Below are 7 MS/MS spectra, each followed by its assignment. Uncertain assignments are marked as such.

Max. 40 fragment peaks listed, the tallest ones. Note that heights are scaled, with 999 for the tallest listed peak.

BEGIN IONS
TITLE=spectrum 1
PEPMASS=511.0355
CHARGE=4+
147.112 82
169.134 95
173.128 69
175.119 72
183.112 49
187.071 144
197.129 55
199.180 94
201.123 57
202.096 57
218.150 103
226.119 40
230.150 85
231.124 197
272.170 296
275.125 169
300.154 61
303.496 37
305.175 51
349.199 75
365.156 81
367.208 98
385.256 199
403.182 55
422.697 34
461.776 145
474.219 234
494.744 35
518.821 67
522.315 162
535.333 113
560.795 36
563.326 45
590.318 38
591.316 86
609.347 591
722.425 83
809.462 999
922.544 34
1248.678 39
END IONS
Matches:
#1 TKHPVEQGELISLSHLPR [near certain]
Modifications: none | Elemental formula: C90H149N27O27 | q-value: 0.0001 | Protein: Putative phosphosulfolactate synthase (NVIE_028040, A0A060HPL5) | Precursor neutral mass: 2040.113 Da
Annotated peaks: y(1)+ = 175.119, y(2)+ = 272.170, y(3)+ = 385.256, y(4)+ = 522.315, y(5)+ = 609.347, y(5)++ = 305.175, y(6)+ = 722.425, y(7)+ = 809.462, y(8)+ = 922.544, y(8)++ = 461.776, b(2)+ = 230.150, b(3)+ = 367.208, b(5)+ = 563.326, b(3)-H2O+ = 349.199, b(9)-H2O++ = 494.744, a(5)+ = 535.333, PV-CO internal = 169.134, IS-CO internal = 173.128, IS-H2O internal = 183.112, GE internal = 187.071, PV internal = 197.129, IS internal = 201.123, GEL internal = 300.154

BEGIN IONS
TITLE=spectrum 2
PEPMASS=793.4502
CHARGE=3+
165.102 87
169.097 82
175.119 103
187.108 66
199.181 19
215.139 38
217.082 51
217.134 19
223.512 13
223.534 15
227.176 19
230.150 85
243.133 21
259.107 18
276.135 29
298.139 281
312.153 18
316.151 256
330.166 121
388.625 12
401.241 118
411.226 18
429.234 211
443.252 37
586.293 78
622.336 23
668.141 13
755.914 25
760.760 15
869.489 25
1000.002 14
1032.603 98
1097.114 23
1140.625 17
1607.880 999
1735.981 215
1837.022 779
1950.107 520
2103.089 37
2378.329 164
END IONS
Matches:
#1 VSEIITKPFNFAQFLNVVRR [very likely]
Modifications: none | Elemental formula: C111H176N30O28 | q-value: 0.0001 | Protein: Putative signal transduction response regulator, receiver domain (NVIE_007410, A0A060HP48) | Precursor neutral mass: 2377.329 Da
Annotated peaks: y(1)+ = 175.119, y(12)++ = 755.914, y(13)+ = 1607.880, y(14)+ = 1735.981, y(15)+ = 1837.022, y(16)+ = 1950.107, b(2)+ = 187.108, b(3)+ = 316.151, b(4)+ = 429.234, b(2)-H2O+ = 169.097, b(3)-H2O+ = 298.139, b(4)-H2O+ = 411.226, a(4)+ = 401.241, p+ = 2378.329, II-CO internal = 199.181, IT internal = 215.139, SE internal = 217.082, II internal = 227.176, TK internal = 230.150, EI internal = 243.133, QF internal = 276.135, SEI-H2O internal = 312.153, SEI internal = 330.166, SEII internal = 443.252

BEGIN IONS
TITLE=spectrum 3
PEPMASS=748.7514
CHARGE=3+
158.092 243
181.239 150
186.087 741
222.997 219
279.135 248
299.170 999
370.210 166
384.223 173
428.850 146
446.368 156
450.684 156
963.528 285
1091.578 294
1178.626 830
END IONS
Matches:
#1 NALAAGALAVTISGAGPSMIAFLK [very likely]
Modifications: none | Elemental formula: C101H170N26O29S | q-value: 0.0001 | Protein: Homoserine kinase (thrB, A0A060HNB0) | Precursor neutral mass: 2243.232 Da
Annotated peaks: y(9)+ = 963.528, y(11)+ = 1091.578, y(12)+ = 1178.626, b(2)+ = 186.087, b(3)+ = 299.170, b(4)+ = 370.210, a(2)+ = 158.092

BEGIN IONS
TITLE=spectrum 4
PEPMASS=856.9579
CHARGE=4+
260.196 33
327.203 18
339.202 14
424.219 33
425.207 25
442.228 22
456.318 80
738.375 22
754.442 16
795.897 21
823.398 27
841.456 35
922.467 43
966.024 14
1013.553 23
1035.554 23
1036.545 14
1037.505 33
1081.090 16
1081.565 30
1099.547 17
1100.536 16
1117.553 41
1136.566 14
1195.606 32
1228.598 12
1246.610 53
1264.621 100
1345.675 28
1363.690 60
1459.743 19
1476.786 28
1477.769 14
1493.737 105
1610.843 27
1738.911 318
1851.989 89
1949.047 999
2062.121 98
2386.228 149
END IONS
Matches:
#1 QVVDPSKDFTFVLPIGASAPRADATSPSNPVLK [very likely]
Modifications: none | Elemental formula: C154H246N40O48 | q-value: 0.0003 | Protein: Uncharacterized protein (NVIE_016740, A0A060HS03) | Precursor neutral mass: 3423.802 Da
Annotated peaks: y(2)+ = 260.196, y(4)+ = 456.318, y(7)+ = 754.442, y(10)+ = 1013.553, y(16)+ = 1610.843, y(17)++ = 841.456, y(18)+ = 1738.911, y(19)+ = 1851.989, y(20)+ = 1949.047, y(21)+ = 2062.121, y(22)++ = 1081.090, b(3)+ = 327.203, b(4)+ = 442.228, b(10)+ = 1117.553, b(11)+ = 1264.621, b(12)+ = 1363.690, b(13)+ = 1476.786, b(20)++ = 1035.554, y(20)-H2O++ = 966.024, b(4)-H2O+ = 424.219, b(4)-NH3+ = 425.207, b(10)-H2O+ = 1099.547, b(10)-NH3+ = 1100.536, b(11)-H2O+ = 1246.610, b(12)-H2O+ = 1345.675, b(13)-NH3+ = 1459.743, PIGA internal = 339.202

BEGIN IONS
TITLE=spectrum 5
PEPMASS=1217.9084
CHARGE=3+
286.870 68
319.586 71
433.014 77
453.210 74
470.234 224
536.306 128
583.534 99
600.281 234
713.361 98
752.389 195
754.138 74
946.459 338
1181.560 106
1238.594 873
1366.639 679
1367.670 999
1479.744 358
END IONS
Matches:
#1 NGANLFLTDPSGTYIGYDAMAIGAGSDQVTDFLEK [toss-up]
Precursor neutral mass: 3650.703 Da
Annotated peaks: y(4)+ = 536.306, y(6)+ = 752.389, y(10)+ = 1181.560, y(11)+ = 1238.594, y(13)+ = 1366.639, y(14)+ = 1479.744, b(5)+ = 470.234, b(9)+ = 946.459, b(5)-NH3+ = 453.210, b(6)-NH3+ = 600.281, b(7)-NH3+ = 713.361

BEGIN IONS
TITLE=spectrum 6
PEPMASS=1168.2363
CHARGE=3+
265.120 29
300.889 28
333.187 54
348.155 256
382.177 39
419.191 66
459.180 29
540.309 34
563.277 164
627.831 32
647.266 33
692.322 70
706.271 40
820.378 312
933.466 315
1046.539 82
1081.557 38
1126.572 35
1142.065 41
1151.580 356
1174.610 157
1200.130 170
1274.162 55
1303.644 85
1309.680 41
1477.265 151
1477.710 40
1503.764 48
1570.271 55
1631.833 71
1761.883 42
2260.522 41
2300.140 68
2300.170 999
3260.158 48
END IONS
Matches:
#1 YTTANGDYAFVPLGGSKEQTVEQILQETETGR [very likely]
Modifications: none | Elemental formula: C152H236N40O55 | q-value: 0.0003 | Protein: phenylalanine--tRNA ligase (pheT, A0A060HFR5) | Precursor neutral mass: 3501.687 Da
Annotated peaks: y(3)+ = 333.187, y(5)+ = 563.277, y(6)+ = 692.322, y(7)+ = 820.378, y(8)+ = 933.466, y(9)+ = 1046.539, y(10)+ = 1174.610, y(11)+ = 1303.644, y(13)+ = 1503.764, y(14)+ = 1631.833, y(21)+ = 2300.170, y(22)++ = 1200.130, b(2)+ = 265.120, y(21)-NH3++ = 1142.065, b(3)-H2O+ = 348.155, b(4)-H2O+ = 419.191, b(7)-NH3+ = 706.271, YAF internal = 382.177

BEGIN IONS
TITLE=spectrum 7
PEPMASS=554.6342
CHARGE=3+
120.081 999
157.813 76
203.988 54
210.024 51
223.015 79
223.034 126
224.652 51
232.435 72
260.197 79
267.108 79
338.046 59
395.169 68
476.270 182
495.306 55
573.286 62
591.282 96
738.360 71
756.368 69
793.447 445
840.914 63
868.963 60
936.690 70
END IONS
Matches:
#1 EHQITFLGFLSEIK [very likely]
Modifications: none | Elemental formula: C78H120N18O22 | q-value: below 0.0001 | Protein: Uncharacterized protein (NVIE_002260, A0A060HLH5) | Precursor neutral mass: 1660.881 Da
Annotated peaks: y(2)+ = 260.197, y(4)+ = 476.270, y(7)+ = 793.447, b(2)+ = 267.108, b(3)+ = 395.169, b(6)+ = 756.368, b(5)-H2O+ = 591.282, b(6)-H2O+ = 738.360, imm F = 120.081

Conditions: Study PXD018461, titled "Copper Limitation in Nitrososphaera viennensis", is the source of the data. The sample comes from Nitrososphaera viennensis EN76. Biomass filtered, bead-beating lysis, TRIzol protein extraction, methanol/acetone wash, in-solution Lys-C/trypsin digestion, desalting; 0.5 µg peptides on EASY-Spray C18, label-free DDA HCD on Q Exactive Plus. The protease used was trypsin. Measurements were performed with Q Exactive Plus as the instrument. Peaks come from MaxQuant's processed lists, in which most multiply charged fragments are given as 1+.